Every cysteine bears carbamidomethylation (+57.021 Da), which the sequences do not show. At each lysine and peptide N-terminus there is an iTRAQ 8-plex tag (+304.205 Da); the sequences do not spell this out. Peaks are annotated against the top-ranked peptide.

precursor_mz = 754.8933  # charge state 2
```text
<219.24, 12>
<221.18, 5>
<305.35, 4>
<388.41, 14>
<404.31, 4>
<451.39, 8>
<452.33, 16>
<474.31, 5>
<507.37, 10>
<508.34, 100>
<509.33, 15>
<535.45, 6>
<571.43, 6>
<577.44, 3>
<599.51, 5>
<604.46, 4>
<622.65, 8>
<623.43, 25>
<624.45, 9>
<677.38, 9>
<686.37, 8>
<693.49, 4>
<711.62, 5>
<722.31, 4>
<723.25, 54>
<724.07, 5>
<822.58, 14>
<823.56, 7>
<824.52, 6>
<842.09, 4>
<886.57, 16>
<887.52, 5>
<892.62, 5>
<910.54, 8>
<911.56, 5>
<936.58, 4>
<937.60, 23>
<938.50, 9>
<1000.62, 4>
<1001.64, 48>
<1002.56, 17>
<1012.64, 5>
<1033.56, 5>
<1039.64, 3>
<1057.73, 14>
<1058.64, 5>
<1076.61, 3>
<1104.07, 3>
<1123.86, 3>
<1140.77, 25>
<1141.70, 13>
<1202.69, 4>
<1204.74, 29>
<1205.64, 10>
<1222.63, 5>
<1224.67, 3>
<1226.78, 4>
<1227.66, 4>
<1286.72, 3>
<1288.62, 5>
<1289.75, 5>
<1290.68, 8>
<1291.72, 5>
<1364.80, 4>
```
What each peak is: y2 (508.34) | b6 (1001.64) | y3 (623.43) | b6 13C (1002.56) | b5 (886.57) | b1 (452.33) | y2 13C (509.33) | y7 (1057.73) | y3 13C (624.45) | y1 (451.39) | b3 (686.37) | y6 (910.54) | a2 (571.43) | b5 13C (887.52) | y6-18 (892.62) | b2 (599.51) | y6 13C (911.56) | y7-18 (1039.64)
ID: M[Oxidation]FSAEN[Deamidated]GK [secure]
Modified residues: oxidation on M1 and deamidation on N6; Molecular formula: C51[13C]14H105N15[15N]2O21S; Calculated monoisotopic mass: 1507.7802 Da; Mass error: -5.4 ppm; Cleavages seen: 6 of 7; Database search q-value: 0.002; Neutral mass: 1507.772 Da

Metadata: The sample is from Rattus rattus. The sample: material: INS-1E insulinoma cells; strain: INS-1E. Proteins were digested with trypsin. Instrument: LTQ Orbitrap Velos; fragmentation: CID. Fragments were measured at unit resolution, so match them within 0.5 m/z.